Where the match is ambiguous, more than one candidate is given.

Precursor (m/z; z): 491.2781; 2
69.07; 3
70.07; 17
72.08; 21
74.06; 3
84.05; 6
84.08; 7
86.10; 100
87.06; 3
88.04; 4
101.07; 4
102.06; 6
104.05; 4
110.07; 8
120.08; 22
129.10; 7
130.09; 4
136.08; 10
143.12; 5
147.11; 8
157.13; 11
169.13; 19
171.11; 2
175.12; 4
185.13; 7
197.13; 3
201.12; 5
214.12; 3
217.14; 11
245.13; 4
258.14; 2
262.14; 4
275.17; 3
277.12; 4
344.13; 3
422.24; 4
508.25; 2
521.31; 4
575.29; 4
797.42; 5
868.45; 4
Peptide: IAFEVFQK
Chance of being right: 0.90
Mods: none
Chemical formula: C48H72N10O12
Precursor mass error: +8.7 ppm
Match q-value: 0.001
Order not shown by the fragments: F3-E4
Assigned peaks: 86.10 imm L/I, 120.08 imm F, 72.08 imm V, 157.13 a2, 147.11 y1, 84.08 imm K-NH3, 185.13 b2, 129.10 y1-H2O, 84.05 imm E-H2O, 102.06 imm E, 797.42 y6, 422.24 y3, 868.45 y7, 101.07 imm Q, 277.12 int FE, 521.31 y4, 130.09 y1-NH3, 275.17 y2, 258.14 y2-NH3

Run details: Proteolysis: trypsin. The experiment used HCD for fragmentation.